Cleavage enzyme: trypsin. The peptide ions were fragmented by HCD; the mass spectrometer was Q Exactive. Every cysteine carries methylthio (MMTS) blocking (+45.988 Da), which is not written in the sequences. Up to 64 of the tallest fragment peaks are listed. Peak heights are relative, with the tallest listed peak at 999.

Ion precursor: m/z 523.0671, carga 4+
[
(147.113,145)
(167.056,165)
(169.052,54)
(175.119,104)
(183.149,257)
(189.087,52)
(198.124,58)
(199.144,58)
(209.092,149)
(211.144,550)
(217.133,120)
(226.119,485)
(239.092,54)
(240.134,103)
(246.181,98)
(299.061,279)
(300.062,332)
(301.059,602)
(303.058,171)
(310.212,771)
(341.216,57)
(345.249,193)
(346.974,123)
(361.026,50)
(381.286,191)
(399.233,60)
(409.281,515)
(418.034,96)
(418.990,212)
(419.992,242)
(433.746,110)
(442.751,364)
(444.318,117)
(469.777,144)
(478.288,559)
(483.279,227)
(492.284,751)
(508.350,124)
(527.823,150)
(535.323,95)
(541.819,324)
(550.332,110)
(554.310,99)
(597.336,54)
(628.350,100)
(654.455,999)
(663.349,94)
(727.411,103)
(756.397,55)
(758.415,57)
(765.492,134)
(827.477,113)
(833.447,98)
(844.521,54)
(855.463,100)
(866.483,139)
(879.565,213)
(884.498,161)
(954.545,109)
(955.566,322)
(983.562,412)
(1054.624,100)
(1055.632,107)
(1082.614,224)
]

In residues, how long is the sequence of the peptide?
Its length is 19 residues.

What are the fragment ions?
147.11: y1 +K
246.18: y2 +V
345.25: y3 +V
444.32: y4 +V
654.46: y6 +PL
879.57: y8 +PQ
399.23: b7++
884.50: b8 +S
442.75: b8++
983.56: b9 +V
492.28: b9++
541.82: b10++ +V
765.49: y7-NH3
240.13: b2-NH3
866.48: b8-H2O
433.75: b8-H2O++
483.28: b9-H2O++
597.34: b11-NH3++
758.42: b14-NH3++
955.57: a9
310.21: internal PLV
409.28: internal PLVV
508.35: internal PLVVV
535.32: internal PQPLV

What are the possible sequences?
KQELRAASVVQPQPLVVVK
Match confidence: 99%

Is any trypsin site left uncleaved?
2, after K1 and R5.